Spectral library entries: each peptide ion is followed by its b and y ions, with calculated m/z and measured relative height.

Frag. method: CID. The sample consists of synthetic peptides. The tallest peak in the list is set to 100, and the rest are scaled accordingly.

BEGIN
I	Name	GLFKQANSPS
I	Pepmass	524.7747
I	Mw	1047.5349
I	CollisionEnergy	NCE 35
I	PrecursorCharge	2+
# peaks
    x:203.103, height:57.9, label:y2
    x:290.135, height:36.8, label:y3
    x:318.181, height:5.3, label:b3
    x:404.178, height:15.8, label:y4
    x:423.727, height:10.5, label:b8²⁺
    x:439.722, height:31.6, label:y8²⁺
    x:446.276, height:10.5, label:b4
    x:472.253, height:26.3, label:b9²⁺
    x:475.215, height:5.3, label:y5
    x:496.264, height:36.8, label:y9²⁺
    x:574.335, height:5.3, label:b5
    x:603.273, height:15.8, label:y6
    x:645.372, height:31.6, label:b6
    x:731.368, height:15.8, label:y7
    x:759.415, height:57.9, label:b7
    x:846.447, height:100.0, label:b8
    x:878.437, height:15.8, label:y8
END

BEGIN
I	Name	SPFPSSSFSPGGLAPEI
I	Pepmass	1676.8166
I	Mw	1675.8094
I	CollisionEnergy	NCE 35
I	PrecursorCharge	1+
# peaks
    x:753.414, height:33.0, label:y8
    x:837.378, height:9.0, label:b8
    x:840.446, height:14.0, label:y9
    x:924.410, height:15.0, label:b9
    x:987.515, height:7.0, label:y10
    x:1078.484, height:3.0, label:b11
    x:1135.505, height:8.0, label:b12
    x:1161.579, height:9.0, label:y12
    x:1248.589, height:49.0, label:b13
    x:1319.627, height:100.0, label:b14
    x:1345.663, height:54.0, label:y14
    x:1416.679, height:2.0, label:b15
    x:1492.732, height:25.0, label:y15
    x:1545.722, height:25.0, label:b16
END

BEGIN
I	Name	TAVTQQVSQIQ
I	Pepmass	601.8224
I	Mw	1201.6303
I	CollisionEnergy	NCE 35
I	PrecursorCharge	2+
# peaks
    x:260.160, height:30.6, label:y2
    x:272.160, height:2.4, label:b3
    x:373.208, height:10.6, label:b4
    x:388.219, height:3.5, label:y3
    x:475.251, height:50.6, label:y4
    x:501.267, height:14.1, label:b5
    x:574.320, height:9.4, label:y5
    x:629.325, height:4.7, label:b6
    x:702.378, height:12.9, label:y6
    x:728.394, height:43.5, label:b7
    x:815.426, height:3.5, label:b8
    x:830.437, height:7.1, label:y7
    x:931.484, height:7.1, label:y8
    x:943.484, height:34.1, label:b9
    x:1056.568, height:100.0, label:b10
END

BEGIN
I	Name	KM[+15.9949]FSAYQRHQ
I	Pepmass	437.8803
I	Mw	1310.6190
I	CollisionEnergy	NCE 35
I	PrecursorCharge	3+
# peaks
    x:147.076, height:13.9, label:y1
    x:212.107, height:2.8, label:b3²⁺
    x:276.138, height:2.8, label:b2
    x:284.135, height:8.3, label:y2
    x:366.183, height:9.7, label:y5²⁺
    x:401.701, height:8.3, label:y6²⁺
    x:423.206, height:65.3, label:b3
    x:445.217, height:2.8, label:y7²⁺
    x:510.238, height:5.6, label:b4
    x:514.753, height:5.6, label:b8²⁺
    x:518.752, height:29.2, label:y8²⁺
    x:568.295, height:15.3, label:y4
    x:581.275, height:12.5, label:b5
    x:583.282, height:87.5, label:b9²⁺
    x:592.269, height:100.0, label:y9²⁺
    x:731.358, height:4.2, label:y5
    x:744.339, height:1.4, label:b6
END

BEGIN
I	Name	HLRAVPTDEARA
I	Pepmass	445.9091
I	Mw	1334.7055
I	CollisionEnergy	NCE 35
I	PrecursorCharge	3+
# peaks
    x:204.129, height:1.0, label:b3²⁺
    x:239.648, height:8.0, label:b4²⁺
    x:289.182, height:21.0, label:b5²⁺
    x:317.193, height:3.0, label:y3
    x:337.708, height:2.0, label:b6²⁺
    x:380.185, height:100.0, label:y7²⁺
    x:388.232, height:6.0, label:b7²⁺
    x:407.251, height:3.0, label:b3
    x:429.719, height:14.0, label:y8²⁺
    x:478.288, height:18.0, label:b4
    x:510.267, height:2.0, label:b9²⁺
    x:561.263, height:5.0, label:y5
    x:577.357, height:60.0, label:b5
    x:623.836, height:5.0, label:b11²⁺
    x:662.310, height:4.0, label:y6
    x:674.410, height:1.0, label:b6
    x:759.363, height:14.0, label:y7
END

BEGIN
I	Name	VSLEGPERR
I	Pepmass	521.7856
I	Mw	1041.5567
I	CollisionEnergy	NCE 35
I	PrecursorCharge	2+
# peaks
    x:175.119, height:17.0, label:y1
    x:187.108, height:3.0, label:b2
    x:279.161, height:3.0, label:y4²⁺
    x:300.192, height:3.0, label:b3
    x:307.672, height:100.0, label:y5²⁺
    x:331.220, height:38.0, label:y2
    x:372.193, height:4.0, label:y6²⁺
    x:429.234, height:19.0, label:b4
    x:460.263, height:1.0, label:y3
    x:472.251, height:17.0, label:y8²⁺
    x:486.256, height:3.0, label:b5
    x:557.315, height:3.0, label:y4
    x:583.309, height:2.0, label:b6
    x:614.337, height:19.0, label:y5
    x:712.351, height:11.0, label:b7
    x:743.379, height:3.0, label:y6
    x:868.452, height:15.0, label:b8
END

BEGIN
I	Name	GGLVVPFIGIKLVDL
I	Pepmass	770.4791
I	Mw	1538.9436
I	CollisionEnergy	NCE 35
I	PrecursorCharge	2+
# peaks
    x:228.134, height:3.1, label:b3
    x:247.129, height:3.1, label:y2
    x:327.203, height:24.5, label:b4
    x:346.197, height:2.0, label:y3
    x:426.271, height:33.7, label:b5
    x:459.281, height:2.0, label:y4
    x:523.324, height:4.1, label:b6
    x:541.342, height:3.1, label:b11²⁺
    x:557.847, height:6.1, label:y10²⁺
    x:587.376, height:21.4, label:y5
    x:597.884, height:13.3, label:b12²⁺
    x:607.381, height:8.2, label:y11²⁺
    x:647.418, height:34.7, label:b13²⁺
    x:656.916, height:16.3, label:y12²⁺
    x:670.392, height:10.2, label:b7
    x:700.460, height:3.1, label:y6
    x:704.932, height:54.1, label:b14²⁺
    x:713.458, height:14.3, label:y13²⁺
    x:741.968, height:52.1, label:y14²⁺
    x:757.482, height:11.2, label:y7
    x:783.476, height:11.2, label:b8
    x:840.498, height:6.1, label:b9
    x:870.566, height:7.1, label:y8
    x:953.582, height:18.4, label:b10
    x:1017.634, height:2.0, label:y9
    x:1081.677, height:4.1, label:b11
    x:1114.687, height:100.0, label:y10
    x:1194.761, height:8.2, label:b12
    x:1213.755, height:13.3, label:y11
    x:1293.829, height:17.3, label:b13
    x:1312.824, height:4.1, label:y12
END

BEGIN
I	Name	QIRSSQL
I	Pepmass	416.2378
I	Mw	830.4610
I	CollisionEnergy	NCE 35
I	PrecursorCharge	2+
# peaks
    x:132.102, height:32.9, label:y1
    x:242.150, height:13.4, label:b2
    x:243.145, height:19.5, label:b4²⁺
    x:260.160, height:7.3, label:y2
    x:286.661, height:4.9, label:b5²⁺
    x:295.666, height:4.9, label:y5²⁺
    x:347.193, height:1.2, label:y3
    x:350.690, height:86.6, label:b6²⁺
    x:352.208, height:2.4, label:y6²⁺
    x:398.251, height:100.0, label:b3
    x:434.225, height:6.1, label:y4
    x:485.283, height:2.4, label:b4
    x:572.315, height:13.4, label:b5
    x:590.326, height:30.5, label:y5
    x:700.374, height:32.9, label:b6
    x:703.410, height:2.4, label:y6
END

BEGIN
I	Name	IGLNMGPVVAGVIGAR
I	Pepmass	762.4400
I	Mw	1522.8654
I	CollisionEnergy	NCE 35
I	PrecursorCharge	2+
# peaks
    x:246.156, height:4.0, label:y2
    x:284.197, height:2.0, label:b3
    x:303.178, height:9.0, label:y3
    x:371.732, height:1.0, label:y8²⁺
    x:398.240, height:7.0, label:b4
    x:416.262, height:20.0, label:y4
    x:469.793, height:3.0, label:y10²⁺
    x:498.303, height:3.0, label:y11²⁺
    x:515.330, height:4.0, label:y5
    x:529.280, height:15.0, label:b5
    x:563.824, height:3.0, label:y12²⁺
    x:572.352, height:25.0, label:y6
    x:586.302, height:11.0, label:b6
    x:620.845, height:9.0, label:y13²⁺
    x:643.389, height:45.0, label:y7
    x:677.387, height:16.0, label:y14²⁺
    x:683.354, height:5.0, label:b7
    x:705.898, height:8.0, label:y15²⁺
    x:742.457, height:22.0, label:y8
    x:782.423, height:3.0, label:b8
    x:841.525, height:3.0, label:y9
    x:881.491, height:6.0, label:b9
    x:938.578, height:70.0, label:y10
    x:952.528, height:7.0, label:b10
    x:995.600, height:100.0, label:y11
    x:1009.550, height:3.0, label:b11
    x:1108.618, height:9.0, label:b12
    x:1126.640, height:23.0, label:y12
    x:1221.702, height:5.0, label:b13
    x:1240.683, height:4.0, label:y13
    x:1278.724, height:2.0, label:b14
    x:1349.761, height:2.0, label:b15
END